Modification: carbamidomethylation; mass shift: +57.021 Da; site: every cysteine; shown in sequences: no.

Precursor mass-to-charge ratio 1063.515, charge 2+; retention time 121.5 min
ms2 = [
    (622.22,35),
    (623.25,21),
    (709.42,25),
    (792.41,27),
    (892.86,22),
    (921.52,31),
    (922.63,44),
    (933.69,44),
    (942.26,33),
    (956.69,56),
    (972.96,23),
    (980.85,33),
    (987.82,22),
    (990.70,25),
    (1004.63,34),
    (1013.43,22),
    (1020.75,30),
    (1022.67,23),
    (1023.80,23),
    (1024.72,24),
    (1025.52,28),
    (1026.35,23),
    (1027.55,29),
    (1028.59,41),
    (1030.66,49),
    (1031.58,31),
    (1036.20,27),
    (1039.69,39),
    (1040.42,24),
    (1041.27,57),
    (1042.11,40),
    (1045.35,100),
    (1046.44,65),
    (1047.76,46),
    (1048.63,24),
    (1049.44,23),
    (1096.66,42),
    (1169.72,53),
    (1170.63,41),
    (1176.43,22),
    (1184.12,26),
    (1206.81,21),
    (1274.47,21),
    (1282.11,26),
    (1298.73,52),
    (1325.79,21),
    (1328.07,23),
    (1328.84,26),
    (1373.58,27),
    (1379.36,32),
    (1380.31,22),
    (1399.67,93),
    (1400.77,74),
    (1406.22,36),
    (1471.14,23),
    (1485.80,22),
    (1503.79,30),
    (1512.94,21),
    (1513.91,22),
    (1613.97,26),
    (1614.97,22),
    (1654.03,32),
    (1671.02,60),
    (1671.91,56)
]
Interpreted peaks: 622.22: y5, 921.52: y8 +DAI, 1169.72: y10 +TF, 1298.73: y11 +E, 1399.67: y12 +T, 1512.94: y13 +L, 1613.97: y14 +T, 1671.02: y15 +G, 892.86: y16 2+ +I, 1503.79: b14, 709.42: b7-NH3, 1039.69: b10-H2O, 1485.80: b14-H2O, 956.69: b9 or y17 2+, 1170.63: y10 isotope, 1400.77: y12 isotope, 1513.91: y13 isotope, 1671.91: y15 isotope
Peptide candidates: {"VNQIGTLTETFDAIEM[Oxidation]AQK with an M+1 precursor": "60%", "VNQIGTLTETFDAIEM[Oxidation]AQ[Deamidated]K": "15%", "VN[Deamidated]QIGTLTETFDAIEM[Oxidation]AQK": "5%", "something unlisted": "20%"}
Observed mass: 2125.015 Da (M+1 peak)

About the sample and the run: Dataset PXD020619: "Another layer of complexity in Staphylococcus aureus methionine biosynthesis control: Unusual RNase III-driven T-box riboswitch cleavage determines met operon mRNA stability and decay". Source species: Staphylococcus aureus subsp. aureus str. Newman. Sample conditions: strain: Newman; material: cells; medium: chemically defined medium without methionine; treatment: methionine addition after methionine deprivation; dose: 10 mM methionine; time: 60 min after methionine addition; method: Orbitrap Elite, label-free. Digestion: trypsin. Fragmentation type: CID. Fragment tolerance: 0.5 m/z.